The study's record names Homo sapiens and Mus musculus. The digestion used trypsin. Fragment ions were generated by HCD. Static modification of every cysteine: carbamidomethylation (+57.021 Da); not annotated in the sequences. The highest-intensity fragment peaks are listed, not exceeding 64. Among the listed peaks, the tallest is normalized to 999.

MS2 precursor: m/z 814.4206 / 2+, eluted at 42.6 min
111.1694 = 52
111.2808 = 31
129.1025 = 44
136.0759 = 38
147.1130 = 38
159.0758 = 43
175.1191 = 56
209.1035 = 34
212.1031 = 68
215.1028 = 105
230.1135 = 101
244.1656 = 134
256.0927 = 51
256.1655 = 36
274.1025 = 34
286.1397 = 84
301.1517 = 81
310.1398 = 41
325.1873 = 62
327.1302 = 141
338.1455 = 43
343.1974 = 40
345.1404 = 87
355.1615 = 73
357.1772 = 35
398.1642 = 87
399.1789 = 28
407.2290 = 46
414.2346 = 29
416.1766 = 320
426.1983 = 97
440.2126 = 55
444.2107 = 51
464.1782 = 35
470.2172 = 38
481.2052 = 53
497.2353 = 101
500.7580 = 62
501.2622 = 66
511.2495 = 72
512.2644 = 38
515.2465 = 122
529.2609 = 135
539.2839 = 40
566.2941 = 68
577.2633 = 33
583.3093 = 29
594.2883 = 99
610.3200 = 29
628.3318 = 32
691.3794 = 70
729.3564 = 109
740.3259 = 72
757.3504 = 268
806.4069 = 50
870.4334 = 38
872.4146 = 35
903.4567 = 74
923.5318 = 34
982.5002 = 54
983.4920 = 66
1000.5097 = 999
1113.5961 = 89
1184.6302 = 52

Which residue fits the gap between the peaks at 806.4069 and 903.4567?
The match is proline (P): gap 97.0498, residue mass 97.0528.

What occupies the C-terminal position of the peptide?
K, lysine.

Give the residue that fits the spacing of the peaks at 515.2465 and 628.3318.
The spacing comes out at 113.0853. That corresponds to leucine or isoleucine (L/I), residue mass 113.0841.

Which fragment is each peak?
* 147.1130 = y1 +K
* 244.1656 = y2 +P
* 407.2290 = y3 +Y
* 691.3794 = y6 +GNL
* 806.4069 = y7 +D
* 903.4567 = y8 +P
* 1000.5097 = y9 +P
* 500.7580 = y9(2+)
* 1113.5961 = y10 +L
* 1184.6302 = y11 +A
* 215.1028 = b2 +VD
* 286.1397 = b3 +A
* 444.2107 = b5 +SA
* 515.2465 = b6 +A
* 628.3318 = b7 +L
* 129.1025 = y1-H2O
* 982.5002 = y9-H2O
* 983.4920 = y9-NH3
* 355.1615 = b4-H2O
* 426.1983 = b5-H2O
* 497.2353 = b6-H2O
* 610.3200 = b7-H2O
* 159.0758 = internal AS
* 212.1031 = internal ASA-H2O
* 230.1135 = internal ASA
* 256.0927 = internal DAS-H2O
* 256.1655 = internal AAL
* 274.1025 = internal DAS
* 301.1517 = internal ASAA
* 310.1398 = internal PPD
* 343.1974 = internal SAAL
* 345.1404 = internal DASA
* 481.2052 = internal PPDGN
* 594.2883 = internal PPDGNL
* 136.0759 = immonium Y
* 501.2622 = y9(2+)+i

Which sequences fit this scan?
#1 VDASAALPPDGNLYPK (prob. 99%)

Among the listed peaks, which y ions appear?
y1, y2, y3, y6, y7, y8, y9, y10 and y11.

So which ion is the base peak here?
That's y9 at m/z 1000.5097, in other words the last 9 residues (PPDGNLYPK), charge 1+.

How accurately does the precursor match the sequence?
The error is +0.8 ppm relative to the theoretical m/z of 814.4199.

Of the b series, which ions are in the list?
b2, b3, b5, b6 and b7.